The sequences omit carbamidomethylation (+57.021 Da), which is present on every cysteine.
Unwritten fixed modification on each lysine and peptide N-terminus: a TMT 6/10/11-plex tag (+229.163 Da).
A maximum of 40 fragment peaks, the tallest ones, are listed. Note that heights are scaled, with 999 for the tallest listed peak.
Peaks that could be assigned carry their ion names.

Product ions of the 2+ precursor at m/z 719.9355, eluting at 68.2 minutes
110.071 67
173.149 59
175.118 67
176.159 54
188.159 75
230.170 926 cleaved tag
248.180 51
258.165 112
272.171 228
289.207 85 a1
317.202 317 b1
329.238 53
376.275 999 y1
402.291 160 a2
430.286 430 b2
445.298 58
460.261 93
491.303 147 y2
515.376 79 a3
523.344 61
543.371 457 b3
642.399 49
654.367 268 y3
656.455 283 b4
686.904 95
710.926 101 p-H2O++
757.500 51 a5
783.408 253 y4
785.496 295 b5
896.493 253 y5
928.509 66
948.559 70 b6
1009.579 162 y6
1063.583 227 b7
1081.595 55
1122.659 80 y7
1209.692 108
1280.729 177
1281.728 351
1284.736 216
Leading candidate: SLLLEYDK
ID confidence: highly likely
Mods: only the fixed ones
Theoretical neutral mass: 1437.8485 Da
Share of listed intensity explained: 73%
Protein's organism: Mus musculus
Measured neutral mass: 1437.856 Da
Residues the ladder does not order: none

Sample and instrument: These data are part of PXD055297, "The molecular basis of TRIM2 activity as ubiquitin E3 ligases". The study's record names Homo sapiens and Mus musculus. Digestion enzyme: trypsin. Which fragmentation method? HCD.